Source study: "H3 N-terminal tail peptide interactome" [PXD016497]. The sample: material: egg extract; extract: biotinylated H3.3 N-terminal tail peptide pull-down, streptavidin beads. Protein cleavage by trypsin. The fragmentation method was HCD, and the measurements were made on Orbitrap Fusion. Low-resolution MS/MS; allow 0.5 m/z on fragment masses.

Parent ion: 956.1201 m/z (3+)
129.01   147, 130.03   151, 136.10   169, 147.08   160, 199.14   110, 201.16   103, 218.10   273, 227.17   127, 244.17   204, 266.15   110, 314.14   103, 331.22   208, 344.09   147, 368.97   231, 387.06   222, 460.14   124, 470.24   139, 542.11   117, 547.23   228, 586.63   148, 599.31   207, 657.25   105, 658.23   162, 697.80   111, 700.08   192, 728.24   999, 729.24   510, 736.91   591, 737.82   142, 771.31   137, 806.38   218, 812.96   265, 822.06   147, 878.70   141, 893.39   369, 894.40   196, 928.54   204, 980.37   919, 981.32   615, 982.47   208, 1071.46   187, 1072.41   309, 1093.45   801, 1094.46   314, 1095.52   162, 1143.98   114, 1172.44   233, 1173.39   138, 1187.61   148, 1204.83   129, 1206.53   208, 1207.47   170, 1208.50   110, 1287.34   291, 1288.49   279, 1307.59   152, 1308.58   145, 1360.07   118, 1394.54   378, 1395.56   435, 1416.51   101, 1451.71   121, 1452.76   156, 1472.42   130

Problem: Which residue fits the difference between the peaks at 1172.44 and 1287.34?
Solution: Delta = 114.90; match: aspartate (D) (residue mass 115.03).

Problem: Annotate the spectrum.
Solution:
147.08,y1
218.10,y2
331.22,y3
460.14,y4
547.23,y5
806.38,y7
893.39,y8
980.37,y9
1093.45,y10
1206.53,y11
1307.59,y12
1394.54,y13
697.80,y13 2+
1451.71,y14
470.24,b4
599.31,b5
728.24,b6
1071.46,b9
1172.44,b10
586.63,b10 2+
1287.34,b11
1472.42,b13
736.91,b13 2+
130.03,y1-NH3
314.14,y3-NH3
657.25,y6-H2O
658.23,y6-NH3
771.31,b14-H2O 2+
129.01,a1 or y1-H2O
729.24,b6 iso1
894.40,y8 iso1
981.32,y9 iso1
1094.46,y10 iso1
1173.39,b10 iso1
1207.47,y11 iso1
1288.49,b11 iso1
1308.58,y12 iso1

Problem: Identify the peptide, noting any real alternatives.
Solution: RIAEEEPMDTDQGSTLLSSMQSEIAK
Certainty: 99%
Other candidates: none close